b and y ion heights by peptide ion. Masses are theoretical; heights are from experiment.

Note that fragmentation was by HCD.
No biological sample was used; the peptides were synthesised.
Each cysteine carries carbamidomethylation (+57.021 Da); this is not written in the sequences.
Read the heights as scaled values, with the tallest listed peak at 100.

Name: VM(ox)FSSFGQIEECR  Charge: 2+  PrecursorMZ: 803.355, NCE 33
175.1190 [11] = y1
247.1111 [85] = b2
335.1496 [28] = y2
394.1795 [20] = b3
464.1922 [23] = y3
481.2115 [5] = b4
568.2436 [2] = b5
593.2348 [32] = y4
706.3188 [24] = y5
834.3774 [13] = y6
891.3989 [72] = y7
1038.4673 [42] = y8
1125.4994 [54] = y9
1212.5314 [62] = y10
1359.5997 [100] = y11

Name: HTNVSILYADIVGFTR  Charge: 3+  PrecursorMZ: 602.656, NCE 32
175.1190 [15] = y1
383.2163 [10] = b7(2+)
423.2350 [13] = y3
452.2252 [12] = b4
464.7480 [16] = b8(2+)
480.2565 [100] = y4
539.2573 [15] = b5
579.3250 [72] = y5
652.3413 [54] = b6
692.4090 [29] = y6
765.4254 [76] = b7
807.4359 [62] = y7
878.4730 [47] = y8
928.4887 [12] = b8
1041.5364 [32] = y9
1114.5527 [37] = b10
1227.6368 [9] = b11

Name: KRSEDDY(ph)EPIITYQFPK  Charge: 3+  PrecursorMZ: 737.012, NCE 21
147.1128 [1] = y1
244.1656 [6] = y2
366.1696 [2] = b6(2+)
391.2340 [4] = y3
448.7475 [7] = y7(2+)
487.6844 [5] = b7(2+)
519.2925 [2] = y4
552.2057 [47] = b8(2+)
553.8159 [71] = y9(2+)
600.7321 [33] = b9(2+)
657.2741 [100] = b10(2+)
682.3559 [13] = y5
713.8162 [59] = b11(2+)
731.3318 [19] = b6
764.3400 [19] = b12(2+)
783.4036 [44] = y6
797.3655 [1] = y12(2+)
845.8716 [4] = b13(2+)
896.4876 [49] = y7
909.9009 [11] = b14(2+)
983.4351 [12] = b15(2+)
1009.5717 [7] = y8
1103.4041 [41] = b8
1106.6245 [22] = y9
1313.5409 [4] = b10

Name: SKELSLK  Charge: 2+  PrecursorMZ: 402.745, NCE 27
147.1128 [31] = y1
216.1343 [23] = b2
260.1969 [11] = y2
345.1768 [9] = b3
347.2289 [19] = y3
359.2289 [23] = y6(2+)
458.2609 [5] = b4
460.3130 [23] = y4
545.2930 [5] = b5
589.3555 [100] = y5
658.3770 [5] = b6
717.4505 [3] = y6